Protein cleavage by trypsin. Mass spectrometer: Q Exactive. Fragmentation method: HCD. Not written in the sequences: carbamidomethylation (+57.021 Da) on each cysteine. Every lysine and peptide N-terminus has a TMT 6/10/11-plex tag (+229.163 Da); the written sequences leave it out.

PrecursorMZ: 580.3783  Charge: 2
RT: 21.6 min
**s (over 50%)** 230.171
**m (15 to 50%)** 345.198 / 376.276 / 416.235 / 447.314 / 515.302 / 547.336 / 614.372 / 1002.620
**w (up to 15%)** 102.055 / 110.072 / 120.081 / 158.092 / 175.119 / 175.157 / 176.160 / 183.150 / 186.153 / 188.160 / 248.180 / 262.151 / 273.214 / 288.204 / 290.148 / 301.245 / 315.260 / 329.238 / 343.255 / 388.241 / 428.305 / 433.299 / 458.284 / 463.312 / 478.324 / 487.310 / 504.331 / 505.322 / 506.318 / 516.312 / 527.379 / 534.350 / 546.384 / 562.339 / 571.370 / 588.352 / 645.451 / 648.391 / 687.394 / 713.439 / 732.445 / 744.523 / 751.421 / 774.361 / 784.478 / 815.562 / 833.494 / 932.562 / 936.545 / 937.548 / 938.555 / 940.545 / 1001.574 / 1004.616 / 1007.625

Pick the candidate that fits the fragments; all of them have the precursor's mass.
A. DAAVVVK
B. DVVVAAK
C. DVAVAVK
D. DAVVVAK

D.

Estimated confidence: 99%
Ions assigned: 230.17 [tag ion], 345.20 [b(1)], 376.28 [y(1)], 388.24 [a(2)], 416.24 [b(2)], 447.31 [y(2)], 487.31 [a(3)], 515.30 [b(3)], 546.38 [y(3)], 571.37 [prec-H2O++], 614.37 [b(4)], 645.45 [y(4)], 713.44 [b(5)], 744.52 [y(5)], 784.48 [b(6)], 815.56 [y(6)]